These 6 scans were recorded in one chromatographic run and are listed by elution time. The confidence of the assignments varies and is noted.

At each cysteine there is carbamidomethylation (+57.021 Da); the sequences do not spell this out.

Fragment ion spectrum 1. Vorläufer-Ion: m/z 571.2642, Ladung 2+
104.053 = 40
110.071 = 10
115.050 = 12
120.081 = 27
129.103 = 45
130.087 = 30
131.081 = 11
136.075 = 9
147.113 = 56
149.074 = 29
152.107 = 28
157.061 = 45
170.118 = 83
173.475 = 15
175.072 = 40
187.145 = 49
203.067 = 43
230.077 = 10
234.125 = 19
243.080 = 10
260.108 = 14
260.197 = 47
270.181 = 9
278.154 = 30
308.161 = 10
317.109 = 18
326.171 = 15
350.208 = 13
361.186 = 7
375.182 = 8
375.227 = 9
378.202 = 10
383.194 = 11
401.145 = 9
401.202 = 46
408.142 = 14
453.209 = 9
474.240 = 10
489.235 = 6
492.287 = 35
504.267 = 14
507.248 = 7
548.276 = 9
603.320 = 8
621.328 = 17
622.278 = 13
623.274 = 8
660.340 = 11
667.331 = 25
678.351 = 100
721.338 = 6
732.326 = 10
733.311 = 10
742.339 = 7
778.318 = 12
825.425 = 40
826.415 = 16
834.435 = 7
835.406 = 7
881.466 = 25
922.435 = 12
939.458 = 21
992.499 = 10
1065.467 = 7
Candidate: SDNFGEK(+86.04)MK
Conf.: 0.90
Bond coverage: 7 of 8
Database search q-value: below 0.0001
Organism: Mus musculus
Explained peaks: {"104.053": "immonium M", "120.081": "immonium F", "129.103": "y1-H2O", "130.087": "y1-NH3", "147.113": "y1", "175.072": "a2", "203.067": "b2", "278.154": "y2", "317.109": "b3", "383.194": "GEK(+86.04)-H2O internal", "401.202": "GEK(+86.04) internal", "492.287": "y3", "548.276": "FGEK(+86.04) internal", "603.320": "y4-H2O", "621.328": "y4", "660.340": "y5-H2O", "678.351": "y5", "825.425": "y6", "922.435": "y7-NH3", "939.458": "y7"}

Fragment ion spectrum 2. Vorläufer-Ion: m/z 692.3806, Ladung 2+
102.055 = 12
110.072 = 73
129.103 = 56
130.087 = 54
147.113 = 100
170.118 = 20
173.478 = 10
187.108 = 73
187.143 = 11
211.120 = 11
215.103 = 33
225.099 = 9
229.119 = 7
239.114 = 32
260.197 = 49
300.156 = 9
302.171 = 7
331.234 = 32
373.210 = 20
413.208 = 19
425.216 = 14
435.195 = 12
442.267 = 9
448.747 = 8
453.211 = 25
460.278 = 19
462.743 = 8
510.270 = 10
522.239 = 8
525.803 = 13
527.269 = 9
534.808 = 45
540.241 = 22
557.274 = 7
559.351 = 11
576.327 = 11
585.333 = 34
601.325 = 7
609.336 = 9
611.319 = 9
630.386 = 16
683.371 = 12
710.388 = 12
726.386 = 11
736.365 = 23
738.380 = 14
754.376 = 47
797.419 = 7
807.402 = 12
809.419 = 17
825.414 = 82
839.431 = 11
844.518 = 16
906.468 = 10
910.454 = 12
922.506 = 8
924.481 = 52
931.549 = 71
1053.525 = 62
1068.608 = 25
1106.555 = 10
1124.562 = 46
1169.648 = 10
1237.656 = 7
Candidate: DVTHSK(+86.04)AVEALK
Conf.: 0.90
Bond coverage: 10 of 11
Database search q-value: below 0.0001
Organism: Mus musculus
Explained peaks: {"102.055": "immonium E", "110.072": "immonium H", "129.103": "y1-H2O", "130.087": "y1-NH3", "147.113": "y1", "187.108": "a2", "211.120": "TH-CO internal", "215.103": "b2", "225.099": "HS internal", "229.119": "VE internal", "239.114": "TH internal", "260.197": "y2", "300.156": "AVE internal", "302.171": "SK(+86.04) internal", "331.234": "y3", "373.210": "SK(+86.04)A internal", "413.208": "b7++", "425.216": "a4", "442.267": "y4-H2O", "453.211": "b4", "460.278": "y4", "462.743": "b8++", "510.270": "HSK(+86.04)A internal", "525.803": "y9-H2O++", "527.269": "b9++", "534.808": "y9++", "540.241": "b5", "559.351": "y5", "576.327": "y10-H2O++", "585.333": "y10++", "630.386": "y6", "683.371": "p-H2O++", "736.365": "b6-H2O", "754.376": "b6", "797.419": "a7", "807.402": "b7-H2O", "825.414": "b7", "844.518": "y7", "906.468": "b8-H2O", "924.481": "b8", "931.549": "y8", "1053.525": "b9", "1068.608": "y9", "1106.555": "b10-H2O", "1124.562": "b10", "1169.648": "y10", "1237.656": "b11"}

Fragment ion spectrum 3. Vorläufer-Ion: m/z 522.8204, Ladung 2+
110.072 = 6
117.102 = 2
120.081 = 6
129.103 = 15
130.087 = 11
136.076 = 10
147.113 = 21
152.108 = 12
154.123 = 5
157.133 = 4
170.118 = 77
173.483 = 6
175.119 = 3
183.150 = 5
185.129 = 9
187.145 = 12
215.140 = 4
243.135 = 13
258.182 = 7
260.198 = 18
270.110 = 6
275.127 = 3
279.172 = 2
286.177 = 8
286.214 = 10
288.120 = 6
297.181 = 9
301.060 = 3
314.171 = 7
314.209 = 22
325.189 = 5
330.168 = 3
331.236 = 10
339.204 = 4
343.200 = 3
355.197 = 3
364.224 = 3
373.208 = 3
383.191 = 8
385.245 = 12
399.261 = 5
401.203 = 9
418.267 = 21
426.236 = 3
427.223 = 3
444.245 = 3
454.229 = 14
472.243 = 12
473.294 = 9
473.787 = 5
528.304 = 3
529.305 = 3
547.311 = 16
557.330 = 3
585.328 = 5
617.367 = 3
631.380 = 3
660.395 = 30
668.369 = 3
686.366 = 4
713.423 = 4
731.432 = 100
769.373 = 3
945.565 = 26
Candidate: VK(+86.04)ALESALK
Conf.: 0.90
Bond coverage: 8 of 8
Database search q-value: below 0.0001
Explained peaks: {"129.103": "y1-H2O", "130.087": "y1-NH3", "147.113": "y1", "157.133": "AL-CO internal", "185.129": "AL internal", "215.140": "LE-CO internal", "243.135": "LE internal", "258.182": "K(+86.04)A-CO internal", "260.198": "y2", "270.110": "ESA-H2O internal", "286.177": "K(+86.04)A internal", "286.214": "a2", "288.120": "ESA internal", "297.181": "b2-NH3", "314.171": "ALE internal", "314.209": "b2", "330.168": "LES internal", "331.236": "y3", "385.245": "b3", "399.261": "K(+86.04)AL internal", "401.203": "ALES internal", "418.267": "y4", "528.304": "K(+86.04)ALE internal", "529.305": "y5-H2O", "547.311": "y5", "660.395": "y6", "713.423": "y7-H2O", "731.432": "y7", "945.565": "y8"}

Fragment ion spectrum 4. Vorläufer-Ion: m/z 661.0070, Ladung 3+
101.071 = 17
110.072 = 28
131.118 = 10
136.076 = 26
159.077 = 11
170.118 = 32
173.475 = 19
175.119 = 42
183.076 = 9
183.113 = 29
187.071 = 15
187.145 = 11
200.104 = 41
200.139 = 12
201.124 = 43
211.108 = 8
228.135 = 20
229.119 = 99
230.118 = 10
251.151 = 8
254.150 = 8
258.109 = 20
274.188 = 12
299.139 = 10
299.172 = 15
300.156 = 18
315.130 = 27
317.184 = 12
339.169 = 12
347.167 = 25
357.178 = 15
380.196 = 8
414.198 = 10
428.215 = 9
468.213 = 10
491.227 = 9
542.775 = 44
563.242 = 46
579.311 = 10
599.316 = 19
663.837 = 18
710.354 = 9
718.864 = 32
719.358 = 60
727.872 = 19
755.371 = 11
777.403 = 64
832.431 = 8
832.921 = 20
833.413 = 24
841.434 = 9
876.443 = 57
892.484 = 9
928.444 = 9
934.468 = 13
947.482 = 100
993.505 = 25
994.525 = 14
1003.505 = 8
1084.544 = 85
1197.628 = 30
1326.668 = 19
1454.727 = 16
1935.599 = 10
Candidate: LDAQVQELHAK(+86.04)VSEGDR
Conf.: 0.85
Bond coverage: 13 of 16
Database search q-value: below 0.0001
Organism: Mus musculus
Explained peaks: {"101.071": "immonium Q", "110.072": "immonium H", "159.077": "DA-CO internal", "175.119": "y1", "187.071": "DA internal", "200.104": "AQ internal", "200.139": "QV-CO internal", "201.124": "a2", "211.108": "b2-H2O", "228.135": "QV internal", "229.119": "b2", "251.151": "LH internal", "258.109": "QE internal", "299.172": "AQV internal", "300.156": "b3", "315.130": "DAQ internal", "339.169": "VQE-H2O internal", "347.167": "y3", "357.178": "VQE internal", "380.196": "ELH internal", "414.198": "DAQV internal", "428.215": "b4", "542.775": "y9++", "563.242": "y5", "599.316": "y10++", "663.837": "y11++", "718.864": "y12-H2O++", "719.358": "y12-NH3++", "727.872": "y12++", "777.403": "y13++", "832.431": "y14-H2O++", "832.921": "y14-NH3++", "841.434": "y14++", "876.443": "y7", "934.468": "y16++", "947.482": "y8", "1084.544": "y9", "1197.628": "y10", "1326.668": "y11", "1454.727": "y12"}

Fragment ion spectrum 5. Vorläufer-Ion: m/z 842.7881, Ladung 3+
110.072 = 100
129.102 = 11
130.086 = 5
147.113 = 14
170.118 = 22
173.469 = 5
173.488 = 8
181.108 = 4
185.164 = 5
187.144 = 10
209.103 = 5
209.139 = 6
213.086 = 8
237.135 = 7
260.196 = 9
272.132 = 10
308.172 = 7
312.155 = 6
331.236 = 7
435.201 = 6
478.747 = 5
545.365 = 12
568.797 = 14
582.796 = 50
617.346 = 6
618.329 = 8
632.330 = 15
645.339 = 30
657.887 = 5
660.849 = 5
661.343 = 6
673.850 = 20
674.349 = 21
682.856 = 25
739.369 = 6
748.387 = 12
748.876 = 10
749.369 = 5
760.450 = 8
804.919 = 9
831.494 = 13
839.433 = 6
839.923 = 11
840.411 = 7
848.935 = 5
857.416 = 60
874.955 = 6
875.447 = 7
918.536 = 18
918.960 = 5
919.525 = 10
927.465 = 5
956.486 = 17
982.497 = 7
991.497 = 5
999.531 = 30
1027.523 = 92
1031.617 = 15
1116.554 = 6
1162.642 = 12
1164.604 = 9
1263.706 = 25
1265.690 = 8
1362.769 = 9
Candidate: RDYPLPDVAHVTMLSASQK(+86.04)ALK
Conf.: 0.90
Bond coverage: 18 of 21
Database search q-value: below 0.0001
Organism: Mus musculus
Explained peaks: {"110.072": "immonium H", "129.102": "y1-H2O", "130.086": "y1-NH3", "147.113": "y1", "181.108": "AH-CO internal", "209.103": "AH internal", "209.139": "HV-CO internal", "213.086": "PD internal", "237.135": "HV internal", "260.196": "y2", "272.132": "b2", "308.172": "VAH internal", "312.155": "PDV internal", "331.236": "y3", "435.201": "b3", "478.747": "b8++", "545.365": "y4", "582.796": "b10++", "617.346": "a5", "632.330": "b11++", "645.339": "b5", "673.850": "b12-H2O++", "674.349": "b12-NH3++", "682.856": "b12++", "739.369": "b13-H2O++", "760.450": "y6", "804.919": "b14++", "831.494": "y7", "839.433": "b15-H2O++", "839.923": "b15-NH3++", "857.416": "b7", "874.955": "b16-H2O++", "875.447": "b16-NH3++", "918.536": "y8", "918.960": "b17-NH3++", "927.465": "b17++", "956.486": "b8", "982.497": "b18-H2O++", "991.497": "b18++", "999.531": "a9", "1027.523": "b9", "1031.617": "y9", "1162.642": "y10", "1263.706": "y11", "1362.769": "y12"}

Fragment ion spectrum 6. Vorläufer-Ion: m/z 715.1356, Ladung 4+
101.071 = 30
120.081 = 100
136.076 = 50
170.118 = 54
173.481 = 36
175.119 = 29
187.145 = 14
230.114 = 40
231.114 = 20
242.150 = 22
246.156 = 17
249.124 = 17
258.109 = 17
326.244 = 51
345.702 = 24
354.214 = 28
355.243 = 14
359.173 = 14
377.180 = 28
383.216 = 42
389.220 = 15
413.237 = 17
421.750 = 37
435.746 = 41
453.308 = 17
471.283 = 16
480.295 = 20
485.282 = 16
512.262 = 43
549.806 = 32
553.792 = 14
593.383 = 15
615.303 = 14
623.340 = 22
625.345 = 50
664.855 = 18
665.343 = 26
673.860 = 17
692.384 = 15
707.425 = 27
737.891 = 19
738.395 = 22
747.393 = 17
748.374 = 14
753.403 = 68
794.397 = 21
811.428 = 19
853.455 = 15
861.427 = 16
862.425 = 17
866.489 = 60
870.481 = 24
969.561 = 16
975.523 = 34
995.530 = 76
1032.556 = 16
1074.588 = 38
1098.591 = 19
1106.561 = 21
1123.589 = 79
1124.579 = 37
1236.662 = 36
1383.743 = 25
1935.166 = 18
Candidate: KK(+86.04)HLNYVEFTQFLQELQLEHAR
Conf.: 0.50
Alternatives: K(+86.04)KHLNYVEFTQFLQELQLEHAR [0.40]
Organism: Mus musculus
Explained peaks for the first candidate: {"101.071": "immonium Q", "120.081": "immonium F", "136.076": "immonium Y", "175.119": "y1", "230.114": "TQ internal", "231.114": "FT-H2O internal", "242.150": "LQ internal", "246.156": "y2", "249.124": "FT internal", "258.109": "QE internal", "345.702": "b5-NH3++", "354.214": "b5++", "383.216": "y3", "389.220": "QFL internal", "435.746": "b6++", "480.295": "b3", "485.282": "b7++", "512.262": "y4", "549.806": "b8++", "553.792": "y9-NH3++", "593.383": "b4", "623.340": "b9++", "625.345": "y5", "664.855": "b10-H2O++", "665.343": "b10-NH3++", "673.860": "b10++", "692.384": "y11++", "707.425": "b5", "737.891": "b11++", "738.395": "b11++ M+1", "747.393": "y12-H2O++", "753.403": "y6", "811.428": "b12++", "853.455": "b6-NH3", "866.489": "y7", "870.481": "b6", "969.561": "b7", "995.530": "y8", "1098.591": "b8", "1106.561": "y9-NH3", "1123.589": "y9", "1236.662": "y10", "1383.743": "y11"}

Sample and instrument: The biological source of the sample is Mus musculus. The digestion used trypsin. The instrument was Q Exactive Plus, and the fragmentation method was HCD.